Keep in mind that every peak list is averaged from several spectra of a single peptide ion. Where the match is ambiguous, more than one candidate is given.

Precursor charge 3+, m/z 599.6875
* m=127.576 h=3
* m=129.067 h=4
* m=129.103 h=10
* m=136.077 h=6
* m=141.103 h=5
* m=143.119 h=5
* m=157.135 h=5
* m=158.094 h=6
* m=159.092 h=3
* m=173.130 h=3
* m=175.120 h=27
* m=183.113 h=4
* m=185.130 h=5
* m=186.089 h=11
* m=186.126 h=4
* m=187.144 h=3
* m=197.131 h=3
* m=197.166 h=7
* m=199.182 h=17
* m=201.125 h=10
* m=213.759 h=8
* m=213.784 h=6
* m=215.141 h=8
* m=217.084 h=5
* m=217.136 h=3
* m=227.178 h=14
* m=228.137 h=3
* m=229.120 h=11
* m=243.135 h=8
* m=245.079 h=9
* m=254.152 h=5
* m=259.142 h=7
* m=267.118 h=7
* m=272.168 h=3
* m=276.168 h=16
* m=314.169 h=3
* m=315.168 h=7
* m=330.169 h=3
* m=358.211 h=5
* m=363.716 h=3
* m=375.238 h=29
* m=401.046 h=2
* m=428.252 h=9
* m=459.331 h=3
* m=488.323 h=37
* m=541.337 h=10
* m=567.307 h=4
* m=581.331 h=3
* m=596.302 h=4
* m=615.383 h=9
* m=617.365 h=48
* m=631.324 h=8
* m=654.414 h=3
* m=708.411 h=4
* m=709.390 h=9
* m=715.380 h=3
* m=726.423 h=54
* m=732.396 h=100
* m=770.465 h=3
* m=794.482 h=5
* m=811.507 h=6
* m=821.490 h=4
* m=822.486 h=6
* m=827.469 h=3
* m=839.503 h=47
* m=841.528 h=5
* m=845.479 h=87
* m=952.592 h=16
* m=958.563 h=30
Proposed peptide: (+57.02)-KELLGQLLLDEIVTR 0.85 or K(+57.02)ELLGQLLLDEIVTR 0.10 or KE(+57.02)LLGQLLLDEIVTR 0.05
Modified residues: carbamidomethylation on the N-terminus; Calculated mass: 1796.0407 Da; Share of listed intensity explained: 82%; Taxon: Escherichia coli
Peaks accounted for (top candidate):
158.094 → y1-NH3
173.130 → VT-CO internal
175.120 → y1
183.113 → VT-H2O internal
186.089 → GQ internal
186.126 → b1
199.182 → LL-CO internal
201.125 → VT internal
215.141 → EL-CO internal
217.084 → DE-CO internal
227.178 → LL internal
229.120 → LD internal
243.135 → EL internal
245.079 → DE internal
259.142 → y2-NH3
276.168 → y2
315.168 → b2
358.211 → y3-NH3
363.716 → b6^2+
375.238 → y3
428.252 → b3
488.323 → y4
541.337 → b4
581.331 → b5-NH3
617.365 → y5
708.411 → b6-H2O
709.390 → b6-NH3
726.423 → b6
732.396 → y6
811.507 → a7
821.490 → b7-H2O
822.486 → b7-NH3
827.469 → y7-H2O
839.503 → b7
845.479 → y7
952.592 → b8
958.563 → y8

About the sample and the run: Sample organism: Escherichia coli. Fragmentation type: HCD.